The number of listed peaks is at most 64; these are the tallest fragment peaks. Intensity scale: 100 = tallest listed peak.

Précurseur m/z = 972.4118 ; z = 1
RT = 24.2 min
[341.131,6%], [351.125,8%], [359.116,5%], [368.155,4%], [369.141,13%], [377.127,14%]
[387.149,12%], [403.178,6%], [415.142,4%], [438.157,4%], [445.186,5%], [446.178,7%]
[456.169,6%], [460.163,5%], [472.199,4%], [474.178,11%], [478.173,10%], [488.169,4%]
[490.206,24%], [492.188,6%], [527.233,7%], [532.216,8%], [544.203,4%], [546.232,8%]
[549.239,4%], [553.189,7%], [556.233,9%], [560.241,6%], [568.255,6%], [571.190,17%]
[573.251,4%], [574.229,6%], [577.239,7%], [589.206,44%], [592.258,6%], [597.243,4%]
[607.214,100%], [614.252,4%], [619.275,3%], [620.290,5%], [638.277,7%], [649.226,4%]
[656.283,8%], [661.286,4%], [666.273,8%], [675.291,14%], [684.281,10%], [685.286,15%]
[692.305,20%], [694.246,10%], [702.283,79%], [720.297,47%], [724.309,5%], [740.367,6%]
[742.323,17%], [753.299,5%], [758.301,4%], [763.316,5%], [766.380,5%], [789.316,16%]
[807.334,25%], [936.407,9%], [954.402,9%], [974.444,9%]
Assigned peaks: 568.255 = y5, 742.323 = y7, 492.188 = b5, 607.214 = b6, 720.297 = b7, 807.334 = b8, 724.309 = y7-18, 387.149 = b4-18, 474.178 = b5-18, 589.206 = b6-18, 702.283 = b7-18, 789.316 = b8-18, 692.305 = a7, 954.402 = p-18, 377.127 = internal SSSD, 403.178 = internal SSDI
Possible identities:
- ETSSSDISF (0.99)
Matched intensity: 55%
Bonds covered: 6 of 8
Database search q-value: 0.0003
Neutral mass: 971.405 Da

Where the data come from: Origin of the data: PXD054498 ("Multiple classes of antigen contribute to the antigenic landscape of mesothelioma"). Sample species: Homo sapiens. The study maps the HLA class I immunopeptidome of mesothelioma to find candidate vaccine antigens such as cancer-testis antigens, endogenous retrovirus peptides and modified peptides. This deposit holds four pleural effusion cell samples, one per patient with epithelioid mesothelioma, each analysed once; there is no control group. Pleural effusion cells lysed; HLA class I complexes immunoprecipitated with W6/32 on Protein A resin, eluted with 10% acetic acid, filtered through a 5 kDa cutoff; Evosep One Whisper 20 SPD, timsTOF Pro 2 DDA with iRT peptides. Sample details: material: pleural effusion cells; clinical group: epithelioid malignant pleural mesothelioma; extract: HLA class I peptides (W6/32 immunoprecipitation). Peptides analyzed as is, no protease digest. The peptides were measured on Bruker Daltonics timsTOF series.